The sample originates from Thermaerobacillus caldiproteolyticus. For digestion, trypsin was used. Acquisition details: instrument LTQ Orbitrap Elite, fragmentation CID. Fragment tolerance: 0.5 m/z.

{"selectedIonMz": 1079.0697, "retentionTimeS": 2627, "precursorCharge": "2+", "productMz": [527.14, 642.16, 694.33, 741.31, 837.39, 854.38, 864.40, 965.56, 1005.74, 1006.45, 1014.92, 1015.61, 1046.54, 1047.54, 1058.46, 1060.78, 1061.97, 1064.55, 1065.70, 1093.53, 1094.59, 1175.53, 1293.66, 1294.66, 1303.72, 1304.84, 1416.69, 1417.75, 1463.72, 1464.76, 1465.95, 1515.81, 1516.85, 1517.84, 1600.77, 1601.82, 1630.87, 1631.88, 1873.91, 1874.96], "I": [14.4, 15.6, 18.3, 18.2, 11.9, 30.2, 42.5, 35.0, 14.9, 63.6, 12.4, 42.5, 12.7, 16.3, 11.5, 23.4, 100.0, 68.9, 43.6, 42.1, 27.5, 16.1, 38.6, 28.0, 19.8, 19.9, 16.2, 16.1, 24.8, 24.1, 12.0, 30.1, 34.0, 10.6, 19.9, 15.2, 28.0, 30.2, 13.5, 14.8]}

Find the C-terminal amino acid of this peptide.
Residue: lysine (K).

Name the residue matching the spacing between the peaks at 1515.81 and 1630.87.
The step is 115.06; aspartate (D) has residue mass 115.03 and matches it.

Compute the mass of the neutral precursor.
Taking the proton mass 1.00728 off the m/z and then multiplying by 2 gives 2156.125 Da.

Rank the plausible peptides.
KVAEEHGITQPILVDNEHK
Estimated confidence: very high

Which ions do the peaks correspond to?
y4	527.14
y5	642.16
b6	694.33
y6	741.31
y7-17	837.39
y7	854.38
b8	864.40
b9 or y17^2+	965.56
b18^2+ or y18-18^2+	1006.45
y18^2+	1014.92
y9-18	1046.54
y9-17	1047.54
y9	1064.55
y9 isotope	1065.70
b10	1093.53
b10 isotope	1094.59
y10-17	1175.53
y11	1293.66
y11 isotope	1294.66
b12	1303.72
b12 isotope	1304.84
b13	1416.69
b13 isotope	1417.75
y13	1463.72
y13 isotope	1464.76
b14	1515.81
b14 isotope	1516.85
y14	1600.77
y14 isotope	1601.82
b15	1630.87
b15 isotope	1631.88
b17	1873.91
b17 isotope	1874.96

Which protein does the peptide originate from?
Thiol-disulfide isomerase/thioredoxin (HNR31_000930, A0A7V9Z501), residues 84 to 102.